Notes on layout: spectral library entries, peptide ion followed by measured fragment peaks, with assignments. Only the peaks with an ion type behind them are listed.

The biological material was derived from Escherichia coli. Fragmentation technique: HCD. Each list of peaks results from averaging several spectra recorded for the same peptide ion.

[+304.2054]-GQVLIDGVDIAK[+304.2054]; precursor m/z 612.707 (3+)
101.072 116 immonium Q
272.124 131 int(DGV)
305.211 271 whole tag
362.232 127 b1
387.154 114 int(DGVD)
451.317 999 y1
490.291 576 b2
491.287 122 b2 iso1
522.354 781 y2
561.367 135 a3
589.360 822 b3
635.440 138 y3
702.444 633 b4
750.468 285 y4
751.462 111 y4 iso1
815.527 168 b5
930.558 170 b6
987.579 190 b7
1201.681 187 b9
Confidence in the match: 99%